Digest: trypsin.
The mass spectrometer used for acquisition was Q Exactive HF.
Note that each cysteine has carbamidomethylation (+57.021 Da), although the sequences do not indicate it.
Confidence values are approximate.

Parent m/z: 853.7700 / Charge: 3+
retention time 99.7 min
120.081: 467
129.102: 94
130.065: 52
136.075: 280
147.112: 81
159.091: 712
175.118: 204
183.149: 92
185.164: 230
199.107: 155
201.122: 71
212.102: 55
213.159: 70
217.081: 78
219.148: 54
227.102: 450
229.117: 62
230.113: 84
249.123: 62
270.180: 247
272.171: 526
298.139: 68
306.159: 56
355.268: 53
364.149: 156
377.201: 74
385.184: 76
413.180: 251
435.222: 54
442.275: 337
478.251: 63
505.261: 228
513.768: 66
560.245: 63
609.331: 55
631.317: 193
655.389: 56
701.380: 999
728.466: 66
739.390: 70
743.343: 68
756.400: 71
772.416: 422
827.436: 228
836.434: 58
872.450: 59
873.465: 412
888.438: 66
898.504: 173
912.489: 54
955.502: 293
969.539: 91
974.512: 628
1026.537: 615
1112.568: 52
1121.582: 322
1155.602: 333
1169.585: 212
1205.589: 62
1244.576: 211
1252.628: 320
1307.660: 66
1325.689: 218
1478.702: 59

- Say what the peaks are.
  147.112	y1
377.201	y3
505.261	y5
701.380	y7
772.416	y8
873.465	y9
974.512	y10
1121.582	y11
1307.660	y12
213.159	b2
609.331	b6
756.400	b7
827.436	b8
955.502	b9
478.251	b9++
1026.537	b10
513.768	b10++
1252.628	b12
129.102	y1-H2O
185.164	a2
199.107	int. PE-CO
212.102	int. GAT-H2O
227.102	int. PE
230.113	int. GAT
249.123	int. TF
298.139	int. APE
413.180	int. PEW
560.245	int. PEWF
120.081	imm(F)
159.091	imm(W)

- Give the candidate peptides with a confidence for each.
  IVSHATFAQAPEWFTTAPVGATEK
Confidence in the match: 99%

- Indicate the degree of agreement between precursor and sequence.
  Error in ppm: +3.0 (calculated m/z 853.7675).

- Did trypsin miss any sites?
  Zero missed sites.